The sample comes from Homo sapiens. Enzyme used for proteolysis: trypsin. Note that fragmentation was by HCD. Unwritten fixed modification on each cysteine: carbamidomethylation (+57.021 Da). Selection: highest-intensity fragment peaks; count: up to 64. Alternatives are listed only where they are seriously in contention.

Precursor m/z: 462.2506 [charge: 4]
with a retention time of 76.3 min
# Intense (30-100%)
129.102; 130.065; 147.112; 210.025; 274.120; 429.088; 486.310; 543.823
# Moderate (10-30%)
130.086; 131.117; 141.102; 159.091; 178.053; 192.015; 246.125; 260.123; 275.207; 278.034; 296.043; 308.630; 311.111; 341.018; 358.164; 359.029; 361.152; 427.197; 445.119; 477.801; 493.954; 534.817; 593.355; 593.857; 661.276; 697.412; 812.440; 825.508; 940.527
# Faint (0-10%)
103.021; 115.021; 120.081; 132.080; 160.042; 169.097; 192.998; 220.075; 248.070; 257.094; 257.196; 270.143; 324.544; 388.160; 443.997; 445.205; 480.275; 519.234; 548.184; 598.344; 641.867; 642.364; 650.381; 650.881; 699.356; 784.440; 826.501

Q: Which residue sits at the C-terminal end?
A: The residue is lysine (K).

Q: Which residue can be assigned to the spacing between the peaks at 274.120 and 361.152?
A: The two peaks differ by 87.032; this matches serine (S), residue mass 87.032.

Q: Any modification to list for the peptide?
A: No, nothing to report.

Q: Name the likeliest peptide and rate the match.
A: {"ICSWNVDGLRAWIKK": "firm"}

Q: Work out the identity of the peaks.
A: 147.112 y1 +K, 275.207 y2 +K, 486.310 y8^2, 324.544 y8^3, 543.823 y9^2 +D, 593.355 y10^2 +V, 650.381 y11^2 +N, 274.120 b2 +IC, 361.152 b3 +S, 661.276 b5 +WN, 129.102 y1-H2O, 130.086 y1-NH3, 257.196 y2-H2O, 477.801 y8-NH3^2, 534.817 y9-H2O^2, 641.867 y11-NH3^2, 246.125 a2, 388.160 internal SWN, 159.091 W immonium, 593.857 y10^2 13C